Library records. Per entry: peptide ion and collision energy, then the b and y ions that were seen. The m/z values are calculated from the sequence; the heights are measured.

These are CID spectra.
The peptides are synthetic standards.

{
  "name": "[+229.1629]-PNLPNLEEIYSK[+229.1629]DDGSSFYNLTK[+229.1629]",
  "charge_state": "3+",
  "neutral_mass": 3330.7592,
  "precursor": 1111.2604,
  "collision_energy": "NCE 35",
  "peaks": [[1044.06, 100, "b14++"], [1389.72, 57, "y20++"], [1245.67, 56, "y9+"], [986.54, 46, "b13++"], [1360.69, 21, "y10+"], [554.35, 19, "b3+"], [1042.04, 15, "y14++"], [1371.69, 15, "b20++"], [960.51, 12, "y13++"], [1136.61, 12, "b8+"], [441.27, 11, "b2+"], [1007.57, 11, "b7+"], [1249.70, 10, "b9+"], [1428.23, 10, "b21++"], [867.51, 9, "y5+"], [376.28, 8, "y1+"], [477.32, 8, "y2+"], [704.45, 8, "y4+"], [1314.67, 8, "b19++"], [1227.63, 7, "y17++"], [1412.76, 7, "b10+"], [1475.72, 7, "y11+"], [765.45, 6, "b5+"], [878.53, 6, "b6+"], [916.99, 6, "y12++"], [1014.58, 6, "y6+"], [1072.57, 6, "b15++"], [1159.60, 6, "b17++"], [590.41, 5, "y3+"], [929.03, 5, "b12++"], [1284.17, 5, "y18++"], [1478.75, 5, "b22++"], [1163.10, 4, "y16++"], [1188.65, 4, "y8+"], [1101.61, 3, "y7+"], [1233.13, 3, "b18++"], [1341.19, 3, "y19++"], [1446.26, 3, "y21++"], [1920.01, 3, "y13+"], [1098.58, 2, "y15++"], [1499.79, 2, "b11+"], [1116.08, 1, "b16++"], [1503.28, 1, "y22++"], [1832.98, 1, "y12+"]]
}

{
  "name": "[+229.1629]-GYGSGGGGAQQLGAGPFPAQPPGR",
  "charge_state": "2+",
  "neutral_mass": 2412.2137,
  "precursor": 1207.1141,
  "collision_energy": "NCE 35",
  "peaks": [[1151.60, 100, "y12+"], [1023.54, 88, "y10+"], [1987.98, 84, "b20+"], [722.39, 81, "y7+"], [426.25, 73, "y4+"], [1390.69, 73, "b14+"], [1691.83, 68, "b17+"], [1262.63, 61, "b12+"], [1149.55, 49, "b11+"], [1264.68, 39, "y13+"], [966.52, 37, "y9+"], [1447.71, 36, "b15+"], [1319.65, 34, "b13+"], [1021.49, 29, "b10+"], [1094.57, 23, "y11+"], [1392.74, 22, "y14+"], [1520.80, 20, "y15+"], [893.43, 19, "b9+"], [1859.92, 17, "b19+"], [1963.97, 16, "y22+"], [1819.92, 15, "y20+"], [554.30, 14, "y5+"], [822.39, 14, "b8+"], [651.33, 13, "b5+"], [1648.86, 13, "y17+"], [594.31, 12, "b4+"], [708.35, 11, "b6+"], [1762.90, 10, "y19+"], [450.26, 9, "b2+"], [765.37, 9, "b7+"], [507.28, 8, "b3+"], [1705.88, 8, "y18+"], [1906.95, 7, "y21+"], [1591.83, 6, "y16+"], [910.46, 5, "y20++"], [869.46, 4, "y8+"], [625.34, 3, "y6+"], [1064.02, 3, "y23++"], [1544.77, 3, "b16+"], [576.30, 1, "y12++"], [632.84, 1, "y13++"]]
}

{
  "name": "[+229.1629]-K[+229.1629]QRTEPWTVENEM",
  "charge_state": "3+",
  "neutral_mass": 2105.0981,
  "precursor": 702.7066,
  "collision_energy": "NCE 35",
  "peaks": [[857.49, 100, "b10++"], [914.51, 79, "b11++"], [792.97, 74, "b9++"], [979.03, 57, "b12++"], [743.43, 45, "b8++"], [551.34, 21, "b5++"], [692.91, 12, "b7++"], [722.30, 10, "y6+"], [393.14, 7, "y3+"], [486.82, 5, "b4++"], [587.43, 5, "b1+"], [621.25, 5, "y5+"], [1005.43, 5, "y8+"], [599.87, 2, "b6++"], [972.64, 2, "b4+"]]
}

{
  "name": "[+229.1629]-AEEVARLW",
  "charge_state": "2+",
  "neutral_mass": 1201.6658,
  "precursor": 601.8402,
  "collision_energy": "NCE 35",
  "peaks": [[443.25, 100, "b6++"], [559.29, 34, "b3+"], [545.32, 26, "y4+"], [658.36, 26, "b4+"], [644.39, 23, "y5+"], [430.25, 20, "b2+"], [499.80, 20, "b7++"], [773.43, 19, "y6+"], [729.40, 18, "b5+"], [902.47, 16, "y7+"], [301.21, 7, "b1+"], [318.18, 7, "y2+"], [205.10, 5, "y1+"], [273.16, 4, "y4++"], [474.28, 3, "y3+"], [885.50, 2, "b6+"], [998.58, 1, "b7+"]]
}

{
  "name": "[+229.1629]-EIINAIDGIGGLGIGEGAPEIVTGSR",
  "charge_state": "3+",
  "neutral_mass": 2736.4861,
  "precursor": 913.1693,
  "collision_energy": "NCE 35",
  "peaks": [[858.47, 100, "y8+"], [1168.68, 39, "b9+"], [986.53, 35, "y10+"], [1172.59, 28, "y12+"], [929.51, 26, "y9+"], [883.55, 21, "b6+"], [1395.80, 16, "b12+"], [420.22, 13, "y4+"], [1115.57, 13, "y11+"], [519.29, 12, "y5+"], [870.47, 10, "y19++"], [585.38, 9, "b3+"], [998.57, 9, "b7+"], [1282.72, 8, "b11+"], [1342.70, 8, "y14+"], [699.42, 7, "b4+"], [785.42, 7, "y17++"], [841.96, 7, "y18++"], [1225.70, 7, "b10+"], [632.37, 6, "y6+"], [770.46, 6, "b5+"], [1055.59, 6, "b8+"], [1880.03, 6, "b18+"], [586.80, 5, "y12++"], [671.85, 5, "y14++"], [728.39, 5, "y15++"], [643.34, 4, "y13++"], [756.90, 4, "y16++"], [1452.83, 4, "b13+"], [1565.91, 4, "b14+"], [319.17, 3, "y3+"], [761.42, 3, "y7+"], [984.52, 3, "y21++"], [1077.06, 3, "y23++"], [1285.67, 3, "y13+"], [472.30, 2, "b2+"], [927.98, 2, "y20++"], [1020.04, 2, "y22++"], [1133.61, 2, "y24++"], [1190.15, 2, "y25++"], [359.21, 1, "b1+"], [558.29, 1, "y11++"], [1569.82, 1, "y17+"]]
}

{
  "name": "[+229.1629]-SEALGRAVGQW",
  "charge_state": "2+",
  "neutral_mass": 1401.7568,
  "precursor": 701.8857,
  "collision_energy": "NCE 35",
  "peaks": [[599.84, 100, "b10++"], [957.53, 50, "y9+"], [446.24, 33, "b2+"], [773.41, 30, "y7+"], [517.28, 27, "b3+"], [630.37, 25, "b4+"], [422.25, 20, "b6++"], [1086.57, 20, "y10+"], [886.49, 18, "y8+"], [507.30, 17, "b8++"], [535.81, 15, "b9++"], [687.39, 13, "b5+"], [1013.59, 12, "b8+"], [317.20, 10, "b1+"], [457.77, 8, "b7++"], [843.49, 7, "b6+"], [1070.62, 7, "b9+"], [716.38, 6, "y6+"], [1198.67, 6, "b10+"], [443.75, 5, "y8++"], [489.25, 5, "y4+"], [560.28, 3, "y5+"], [333.16, 2, "y2+"], [390.18, 2, "y3+"], [914.53, 1, "b7+"]]
}

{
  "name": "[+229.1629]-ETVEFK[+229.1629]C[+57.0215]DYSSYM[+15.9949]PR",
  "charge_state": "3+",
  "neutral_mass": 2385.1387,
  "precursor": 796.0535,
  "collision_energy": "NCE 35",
  "peaks": [[734.38, 100, "b8++"], [919.40, 20, "y7+"], [688.37, 13, "b4+"], [849.89, 13, "y11++"], [984.48, 13, "b12++"], [1057.99, 13, "b13++"], [596.85, 7, "b6++"], [1014.47, 7, "y14++"]]
}

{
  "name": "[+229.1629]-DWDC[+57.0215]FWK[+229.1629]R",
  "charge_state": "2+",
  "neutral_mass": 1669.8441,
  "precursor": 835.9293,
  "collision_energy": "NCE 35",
  "peaks": [[663.83, 100, "y7++"], [646.30, 50, "b3+"], [1025.56, 46, "y5+"], [513.28, 32, "y5++"], [806.33, 19, "b4+"], [748.87, 12, "b7++"], [345.20, 9, "b1+"], [1326.66, 8, "y7+"], [1496.74, 6, "b7+"], [718.46, 5, "y3+"], [1140.58, 4, "y6+"], [532.38, 3, "y2+"], [865.52, 3, "y4+"], [953.40, 3, "b5+"], [1139.48, 3, "b6+"], [531.28, 2, "b2+"], [570.79, 2, "y6++"]]
}

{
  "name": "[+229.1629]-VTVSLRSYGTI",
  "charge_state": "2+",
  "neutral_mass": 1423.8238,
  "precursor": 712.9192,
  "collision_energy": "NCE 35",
  "peaks": [[1096.60, 100, "y10+"], [647.37, 52, "b10++"], [896.48, 30, "y8+"], [329.24, 29, "b1+"], [443.29, 28, "b6++"], [995.55, 24, "y9+"], [596.85, 21, "b9++"], [616.39, 20, "b4+"], [430.29, 18, "b2+"], [529.35, 18, "b3+"], [486.81, 13, "b7++"], [729.47, 12, "b5+"], [568.34, 10, "b8++"], [696.37, 10, "y6+"], [809.45, 7, "y7+"], [885.57, 4, "b6+"], [233.15, 2, "y2+"], [540.27, 2, "y5+"], [1135.67, 2, "b8+"], [1192.69, 2, "b9+"], [290.17, 1, "y3+"], [972.60, 1, "b7+"]]
}

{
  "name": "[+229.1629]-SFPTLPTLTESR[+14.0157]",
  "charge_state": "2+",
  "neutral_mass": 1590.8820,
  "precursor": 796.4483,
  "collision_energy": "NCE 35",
  "peaks": [[1128.63, 100, "y10+"], [775.46, 63, "b5+"], [464.27, 46, "b2+"], [817.44, 46, "y7+"], [317.20, 26, "b1+"], [1316.73, 23, "b10+"], [1275.69, 19, "y11+"], [276.17, 17, "y2+"], [662.37, 16, "b4+"], [930.53, 8, "y8+"], [1086.64, 8, "b8+"], [1031.57, 7, "y9+"], [1403.76, 7, "b11+"], [973.56, 6, "b7+"], [506.26, 4, "y4+"], [638.35, 4, "y11++"], [1187.69, 4, "b9+"], [619.34, 3, "y5+"], [561.32, 2, "b3+"], [720.39, 2, "y6+"], [409.22, 1, "y7++"]]
}

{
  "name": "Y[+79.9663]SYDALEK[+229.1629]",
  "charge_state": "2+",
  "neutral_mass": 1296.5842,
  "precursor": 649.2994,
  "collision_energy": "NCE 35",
  "peaks": [[505.32, 100, "y2+"], [376.28, 57, "y1+"], [618.40, 52, "y3+"], [793.28, 47, "b6+"], [922.32, 26, "b7+"], [804.47, 24, "y5+"], [609.16, 23, "b4+"], [689.44, 23, "y4+"], [680.20, 21, "b5+"], [484.27, 12, "y6++"], [331.07, 5, "b2+"], [967.53, 5, "y6+"], [494.13, 3, "b3+"], [527.78, 1, "y7++"]]
}

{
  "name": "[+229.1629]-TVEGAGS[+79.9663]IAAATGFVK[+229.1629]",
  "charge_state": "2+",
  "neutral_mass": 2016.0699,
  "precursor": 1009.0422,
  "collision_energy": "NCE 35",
  "peaks": [[376.28, 100, "y1+"], [559.33, 99, "b3+"], [922.56, 97, "y7+"], [851.52, 92, "y6+"], [1106.68, 89, "y9+"], [993.59, 87, "y8+"], [780.48, 72, "y5+"], [843.94, 59, "y15++"], [679.43, 55, "y4+"], [1641.81, 52, "b15+"], [1458.76, 50, "y13+"], [687.39, 48, "b5+"], [744.41, 47, "b6+"], [1095.53, 38, "b9+"], [475.34, 37, "y2+"], [729.88, 37, "y13++"], [1166.57, 37, "b10+"], [911.41, 32, "b7+"], [430.29, 31, "b2+"], [616.35, 28, "b4+"], [1237.60, 27, "b11+"], [331.22, 24, "b1+"], [622.41, 23, "y3+"], [1273.68, 18, "y10+"], [1542.74, 14, "b14+"], [701.37, 11, "y12++"], [1330.70, 11, "y11+"], [1395.67, 10, "b13+"], [637.34, 8, "y10++"], [665.85, 8, "y11++"], [794.40, 8, "y14++"], [1401.73, 7, "y12+"], [1338.65, 5, "b12+"], [497.30, 4, "y8++"], [1024.49, 4, "b8+"], [553.84, 3, "y9++"], [1587.80, 3, "y14+"], [1686.87, 2, "y15+"]]
}

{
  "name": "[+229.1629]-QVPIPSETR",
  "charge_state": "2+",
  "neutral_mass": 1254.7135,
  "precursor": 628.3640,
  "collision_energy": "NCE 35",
  "peaks": [[799.43, 100, "y7+"], [358.23, 60, "b1+"], [457.30, 51, "b2+"], [667.43, 39, "b4+"], [898.50, 28, "y8+"], [589.29, 16, "y5+"], [980.56, 15, "b7+"], [276.17, 12, "y2+"], [554.35, 5, "b3+"], [1081.61, 5, "b8+"], [702.38, 2, "y6+"], [851.52, 2, "b6+"], [492.24, 1, "y4+"]]
}